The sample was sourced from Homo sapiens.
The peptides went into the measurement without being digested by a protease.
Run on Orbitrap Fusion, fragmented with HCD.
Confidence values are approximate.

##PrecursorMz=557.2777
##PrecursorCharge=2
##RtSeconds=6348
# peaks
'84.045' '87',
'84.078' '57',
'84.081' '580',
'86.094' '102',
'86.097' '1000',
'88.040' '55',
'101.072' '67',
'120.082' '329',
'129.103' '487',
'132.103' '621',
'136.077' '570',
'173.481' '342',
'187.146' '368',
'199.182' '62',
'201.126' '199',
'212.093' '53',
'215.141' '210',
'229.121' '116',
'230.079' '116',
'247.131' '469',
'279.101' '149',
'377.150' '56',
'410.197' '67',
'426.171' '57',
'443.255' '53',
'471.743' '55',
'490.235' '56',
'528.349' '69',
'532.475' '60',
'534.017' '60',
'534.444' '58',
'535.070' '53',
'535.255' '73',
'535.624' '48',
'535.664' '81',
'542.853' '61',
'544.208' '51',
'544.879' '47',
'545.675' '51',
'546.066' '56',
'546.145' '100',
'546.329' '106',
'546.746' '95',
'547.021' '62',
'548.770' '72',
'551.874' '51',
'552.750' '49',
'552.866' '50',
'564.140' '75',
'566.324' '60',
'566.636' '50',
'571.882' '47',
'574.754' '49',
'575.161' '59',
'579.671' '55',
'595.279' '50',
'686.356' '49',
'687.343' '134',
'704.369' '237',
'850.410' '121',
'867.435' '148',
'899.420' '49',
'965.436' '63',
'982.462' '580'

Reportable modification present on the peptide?
No, none.

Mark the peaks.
{"132.103": "y1 +L", "247.131": "y2 +D", "410.197": "y3 +Y", "899.420": "y7", "215.141": "b2 +TL", "443.255": "b4 +ID", "704.369": "b6 +NF", "867.435": "b7 +Y", "982.462": "b8 +D", "229.121": "y2-H2O", "686.356": "b6-H2O", "687.343": "b6-NH3", "850.410": "b7-NH3", "965.436": "b8-NH3", "187.146": "a2", "548.770": "prec-NH3++", "230.079": "DN internal", "279.101": "YD internal", "377.150": "DNF internal", "426.171": "FYD internal", "490.235": "IDNF internal", "86.097": "L/I immonium", "88.040": "D immonium", "120.082": "F immonium", "136.077": "Y immonium"}

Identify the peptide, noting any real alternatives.
TLIDNFYDL (confidence 0.99)

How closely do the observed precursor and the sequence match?
Referenced to the computed m/z of 557.2768, the error is +1.7 ppm.

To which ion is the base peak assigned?
The peak at m/z 86.097 is assigned to L/I immonium, which represents the immonium ion of leucine or isoleucine.

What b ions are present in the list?
b2, b4, b6, b7 and b8.